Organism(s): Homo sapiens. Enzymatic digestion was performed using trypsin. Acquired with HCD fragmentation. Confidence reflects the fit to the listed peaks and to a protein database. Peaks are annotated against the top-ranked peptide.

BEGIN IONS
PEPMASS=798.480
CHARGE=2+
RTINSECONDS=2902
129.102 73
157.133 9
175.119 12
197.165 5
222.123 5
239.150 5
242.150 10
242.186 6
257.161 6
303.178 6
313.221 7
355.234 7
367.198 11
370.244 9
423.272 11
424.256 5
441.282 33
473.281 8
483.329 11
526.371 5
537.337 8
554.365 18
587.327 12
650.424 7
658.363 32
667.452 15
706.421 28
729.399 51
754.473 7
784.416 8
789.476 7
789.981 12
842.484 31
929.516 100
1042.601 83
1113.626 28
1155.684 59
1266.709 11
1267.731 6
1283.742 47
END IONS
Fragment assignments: 175.12: y1 +R, 303.18: y2 +Q, 473.28: y4 +GI, 587.33: y5 +N, 658.36: y6 +A, 729.40: y7 +A, 842.48: y8 +L, 929.52: y9 +S, 1042.60: y10 +L, 1155.68: y11 +L, 1283.74: y12 +Q, 706.42: y13^2 +K, 313.22: b3 +ALK, 441.28: b4 +Q, 554.37: b5 +L, 667.45: b6 +L, 1266.71: y12-17, 423.27: b4-18, 424.26: b4-17, 537.34: b5-17, 650.42: b6-17, 157.13: a2, 526.37: a5, 789.48: precursor-18^2, 242.15: int QL, 242.19: int LK, 257.16: int KQ, 355.23: int QLL, 370.24: int LKQ, 483.33: int LKQL, 789.98: precursor-18^2 13C
Ranking:
1. ALKQLLSLAANGIQR, probability 0.99
Theoretical neutral mass: 1594.9519 Da; Intensity explained: 82%; Cleavages seen: 12 of 14; Protein's organism: Homo sapiens; Precursor neutral mass: 1594.945 Da